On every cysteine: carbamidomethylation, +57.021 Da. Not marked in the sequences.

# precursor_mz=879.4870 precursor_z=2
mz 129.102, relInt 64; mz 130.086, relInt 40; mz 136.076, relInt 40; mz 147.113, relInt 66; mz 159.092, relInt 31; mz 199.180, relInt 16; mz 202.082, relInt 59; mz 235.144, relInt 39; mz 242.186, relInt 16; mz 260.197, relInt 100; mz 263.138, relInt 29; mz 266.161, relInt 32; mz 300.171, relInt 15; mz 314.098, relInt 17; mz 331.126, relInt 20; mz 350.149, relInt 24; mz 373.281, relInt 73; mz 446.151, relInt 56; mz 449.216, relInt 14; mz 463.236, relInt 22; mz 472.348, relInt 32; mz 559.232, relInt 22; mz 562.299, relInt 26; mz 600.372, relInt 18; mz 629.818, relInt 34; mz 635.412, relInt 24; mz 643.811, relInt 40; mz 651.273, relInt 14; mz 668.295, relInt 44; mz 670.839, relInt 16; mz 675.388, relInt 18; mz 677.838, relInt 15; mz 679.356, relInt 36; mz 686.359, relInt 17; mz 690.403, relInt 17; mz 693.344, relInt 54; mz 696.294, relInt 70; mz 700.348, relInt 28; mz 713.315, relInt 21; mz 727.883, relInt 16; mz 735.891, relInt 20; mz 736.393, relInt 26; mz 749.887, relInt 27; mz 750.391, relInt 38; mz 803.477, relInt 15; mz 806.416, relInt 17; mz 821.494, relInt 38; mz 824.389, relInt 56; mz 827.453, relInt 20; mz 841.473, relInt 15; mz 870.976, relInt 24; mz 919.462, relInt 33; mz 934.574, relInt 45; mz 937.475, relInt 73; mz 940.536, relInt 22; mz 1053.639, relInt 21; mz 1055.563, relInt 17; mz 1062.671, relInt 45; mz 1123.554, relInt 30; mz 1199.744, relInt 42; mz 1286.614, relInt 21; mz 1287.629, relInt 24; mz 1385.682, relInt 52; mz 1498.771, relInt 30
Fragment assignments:
m/z 147.11: y1 +K
m/z 260.20: y2 +L
m/z 373.28: y3 +L
m/z 472.35: y4 +V
m/z 635.41: y5 +Y
m/z 821.49: y6 +W
m/z 934.57: y7 +L
m/z 1062.67: y8 +K
m/z 600.37: y9(2+) +H
m/z 202.08: b2 +SN
m/z 331.13: b3 +E
m/z 446.15: b4 +D
m/z 559.23: b5 +L
m/z 696.29: b6 +H
m/z 824.39: b7 +K
m/z 937.48: b8 +L
m/z 1123.55: b9 +W
m/z 1286.61: b10 +Y
m/z 643.81: b10(2+)
m/z 1385.68: b11 +V
m/z 693.34: b11(2+)
m/z 1498.77: b12 +L
m/z 749.89: b12(2+)
m/z 129.10: y1-H2O
m/z 130.09: y1-NH3
m/z 242.19: y2-H2O
m/z 827.45: y13-NH3(2+)
m/z 314.10: b3-NH3
m/z 919.46: b8-H2O
m/z 668.30: a6
m/z 870.98: p-NH3(2+)
m/z 235.14: int. YV-CO
m/z 263.14: int. YV
m/z 266.16: int. HK
m/z 300.17: int. LW
m/z 350.15: int. WY
m/z 449.22: int. WYV
m/z 463.24: int. LWY
m/z 562.30: int. LWYV
m/z 136.08: Y immonium
m/z 159.09: W immonium
m/z 750.39: b12(2+) iso1
Possible peptides:
#1 SNEDLHKLWYVLLK, probability 99%
Precursor mass error: +4.7 ppm | Bond coverage: 12 of 13 | Protein match: Large ribosomal subunit protein uL29m (MRPL47, Q9HD33) | Protein's organism: Homo sapiens

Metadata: Sample origin: Homo sapiens. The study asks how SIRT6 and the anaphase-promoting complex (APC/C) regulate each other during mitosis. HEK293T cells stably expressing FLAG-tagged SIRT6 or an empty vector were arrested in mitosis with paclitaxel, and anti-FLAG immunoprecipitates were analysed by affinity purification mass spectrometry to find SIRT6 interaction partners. Recorded for this sample: strain: HEK293T; material: cells; treatment: paclitaxel (mitotic arrest); time: mitosis; medium: DMEM with 10% fetal bovine serum; extract: anti-FLAG immunoprecipitation, in-gel digest. Digestion enzyme: trypsin. Spectra were recorded on Q Exactive HF using HCD fragmentation.